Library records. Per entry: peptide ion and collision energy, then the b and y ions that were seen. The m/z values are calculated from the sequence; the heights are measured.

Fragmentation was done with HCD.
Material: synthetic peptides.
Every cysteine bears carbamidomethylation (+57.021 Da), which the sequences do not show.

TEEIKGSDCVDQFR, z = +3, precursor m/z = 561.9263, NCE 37
{175.119, 38} y1
{231.098, 100} b2
{283.140, 8} y4++
{322.187, 9} y2
{360.140, 8} b3
{450.246, 27} y3
{560.253, 12} b10++
{565.273, 40} y4
{606.277, 15} y10++
{658.341, 3} b6
{664.341, 17} y5
{824.372, 12} y6
{939.399, 5} y7
{1026.431, 4} y8
{1083.452, 25} y9
{1211.547, 6} y10

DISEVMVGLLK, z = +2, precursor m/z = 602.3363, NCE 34
{147.113, 15} y1
{229.118, 74} b2
{260.197, 18} y2
{316.150, 33} b3
{330.709, 1} y6++
{373.281, 8} y3
{380.243, 2} y7++
{430.302, 41} y4
{445.193, 10} b4
{488.281, 1} y9++
{529.371, 27} y5
{544.261, 4} b5
{660.411, 51} y6
{675.302, 1} b6
{759.480, 49} y7
{774.370, 1} b7
{831.392, 1} b8
{888.522, 19} y8
{975.554, 100} y9

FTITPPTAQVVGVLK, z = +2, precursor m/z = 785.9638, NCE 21
{147.113, 1} y1
{249.123, 7} b2
{260.197, 3} y2
{359.265, 1} y3
{362.207, 5} b3
{416.287, 2} y4
{463.255, 44} b4
{506.314, 1} y10++
{515.355, 1} y5
{554.840, 100} y11++
{560.308, 2} b5
{605.364, 19} y12++
{614.424, 1} y6
{657.361, 1} b6
{661.906, 6} y13++
{712.430, 1} y14++
{742.482, 1} y7
{758.408, 1} b7
{813.519, 1} y8
{829.445, 1} b8
{914.567, 1} y9
{957.504, 1} b9
{1011.620, 6} y10
{1056.572, 1} b10
{1108.672, 75} y11
{1155.641, 1} b11
{1209.720, 12} y12
{1212.662, 1} b12
{1311.731, 1} b13
{1322.804, 2} y13
{1424.815, 1} b14

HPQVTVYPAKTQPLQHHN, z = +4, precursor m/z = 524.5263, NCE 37
{133.061, 38} y1
{182.092, 3} b3++
{235.119, 88} b2
{270.120, 100} y2
{282.150, 31} b5++
{363.178, 45} b3
{373.191, 10} y6++
{407.179, 59} y3
{408.224, 28} b11+++
{424.227, 22} y11+++
{462.246, 47} b4
{487.744, 4} y8++
{535.237, 20} y4
{545.286, 85} y14+++
{551.791, 27} y9++
{561.309, 6} b10++
{563.294, 71} b5
{578.309, 8} y15+++
{587.310, 27} y10++
{609.328, 3} b16+++
{635.836, 87} y11++
{648.321, 12} y5
{662.362, 97} b6
{717.368, 15} y12++
{745.374, 97} y6
{825.425, 10} b7
{974.480, 30} y8
{993.515, 3} b9
{1102.575, 7} y9
{1173.612, 5} y10
{1270.665, 4} y11

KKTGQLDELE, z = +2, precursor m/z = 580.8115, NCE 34
{148.060, 100} y1
{257.197, 15} b2
{261.145, 57} y2
{272.166, 1} b5++
{328.708, 2} b6++
{358.245, 5} b3
{386.222, 25} b7++
{390.187, 2} y3
{415.266, 2} b4
{450.743, 25} b8++
{505.214, 1} y4
{507.285, 15} b9++
{543.325, 12} b5
{618.298, 1} y5
{656.409, 14} b6
{771.436, 17} b7
{900.479, 44} b8
{904.426, 1} y8
{1013.563, 12} b9
{1032.521, 3} y9

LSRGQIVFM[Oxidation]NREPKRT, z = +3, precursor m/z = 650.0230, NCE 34
{120.066, 37} y1
{201.123, 16} b2
{276.167, 26} y2
{328.198, 19} b6++
{357.224, 55} b3
{501.314, 96} y4
{542.305, 55} b5
{630.357, 72} y5
{655.389, 100} b6
{724.377, 56} b12++
{754.457, 76} b7
{796.422, 44} y13++
{901.525, 35} b8

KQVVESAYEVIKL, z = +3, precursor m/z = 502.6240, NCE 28
{132.102, 33} y1
{236.678, 3} y4++
{257.161, 2} b2
{260.197, 74} y2
{292.674, 6} b5++
{301.200, 1} y5++
{336.190, 7} b6++
{356.229, 18} b3
{371.708, 5} b7++
{373.281, 36} y3
{382.731, 48} y6++
{418.250, 2} y7++
{453.240, 2} b8++
{455.298, 28} b4
{461.766, 2} y8++
{472.349, 60} y4
{517.761, 9} b9++
{567.295, 5} b10++
{584.340, 27} b5
{601.392, 87} y5
{671.372, 39} b6
{742.409, 100} b7
{764.455, 58} y6
{835.492, 8} y7
{905.473, 20} b8
{922.524, 9} y8
{1034.515, 15} b9
{1051.567, 1} y9
{1133.584, 11} b10
{1246.668, 6} b11

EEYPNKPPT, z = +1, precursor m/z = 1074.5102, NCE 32
{217.118, 14} y2
{259.092, 11} b2
{314.171, 100} y3
{422.156, 9} b3
{442.266, 14} y4
{519.209, 2} b4
{633.251, 3} b5
{653.362, 20} y6
{761.346, 5} b6
{816.425, 8} y7
{858.399, 13} b7

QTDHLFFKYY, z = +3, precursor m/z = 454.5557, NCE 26
{182.081, 47} y1
{230.114, 1} b2
{241.603, 3} b4++
{298.145, 2} b5++
{310.658, 11} y4++
{345.140, 47} b3
{345.145, 47} y2
{384.192, 9} y5++
{440.734, 6} y6++
{473.239, 44} y3
{482.199, 16} b4
{509.261, 19} b8++
{509.263, 19} y7++
{566.777, 37} y8++
{590.793, 12} b9++
{595.283, 4} b5
{617.301, 31} y9++
{620.308, 100} y4
{742.352, 2} b6
{767.376, 46} y5
{880.460, 10} y6
{889.420, 11} b7

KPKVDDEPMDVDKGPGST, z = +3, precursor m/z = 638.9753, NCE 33
{120.066, 28} y1
{207.098, 8} y2
{226.155, 25} b2
{342.190, 13} b6++
{354.250, 3} b3
{361.172, 26} y4
{380.695, 2} y8++
{406.711, 11} b7++
{418.193, 38} y5
{453.318, 7} b4
{455.237, 89} b8++
{520.758, 11} b9++
{546.288, 31} y6
{552.255, 45} y11++
{568.345, 11} b5
{578.271, 25} b10++
{627.805, 4} b11++
{661.315, 72} y7
{683.372, 26} b6
{685.319, 7} b12++
{760.384, 51} y8
{777.877, 3} b14++
{812.415, 100} b7
{875.411, 87} y9
{893.912, 3} y17++
{898.430, 6} b17++
{1006.451, 32} y10
{1040.508, 8} b9
{1103.504, 10} y11
{1155.535, 9} b10

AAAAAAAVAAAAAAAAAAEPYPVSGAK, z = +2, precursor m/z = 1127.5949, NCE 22
{275.171, 14} y3
{362.203, 30} y4
{427.230, 14} b6
{498.267, 16} b7
{558.325, 44} y6
{597.336, 35} b8
{668.373, 36} b9
{739.410, 83} b10
{810.447, 59} b11
{818.441, 99} y8
{881.484, 80} b12
{947.483, 89} y9
{952.521, 86} b13
{1018.520, 74} y10
{1023.558, 94} b14
{1056.558, 10} y25++
{1089.557, 100} y11
{1094.595, 72} b15
{1160.595, 55} y12
{1165.632, 63} b16
{1231.632, 46} y13
{1236.670, 49} b17
{1302.669, 43} y14
{1307.707, 30} b18
{1373.706, 35} y15
{1436.749, 17} b19
{1444.743, 30} y16
{1657.854, 13} y19